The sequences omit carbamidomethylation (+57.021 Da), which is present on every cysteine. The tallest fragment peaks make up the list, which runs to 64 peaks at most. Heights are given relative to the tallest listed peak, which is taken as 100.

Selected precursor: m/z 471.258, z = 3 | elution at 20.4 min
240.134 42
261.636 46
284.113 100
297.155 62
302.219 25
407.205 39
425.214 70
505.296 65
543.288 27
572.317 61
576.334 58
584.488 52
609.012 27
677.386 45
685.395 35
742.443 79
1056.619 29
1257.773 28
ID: QAGPAPAAATAASK[+72.0211]K
Assignment confidence: outside chance, 20%
Competing matches: QAGPAPAAATAASKK[+72.0211], outside chance, 20%
These differ only in where the modification sits.
Precursor neutral mass: 1410.752 Da
Identified fragments for the first candidate: 505.296 = y4, 576.334 = y5 +A, 677.386 = y6 +T, 425.214 = b5, 407.205 = b5-H2O, 240.134 = APA internal, 297.155 = AGPA internal

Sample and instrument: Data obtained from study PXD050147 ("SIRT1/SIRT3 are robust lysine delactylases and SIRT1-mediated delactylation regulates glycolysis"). Sample from Homo sapiens. Protease used: trypsin. The instrument in this experiment was Q Exactive HF; ions were fragmented by HCD.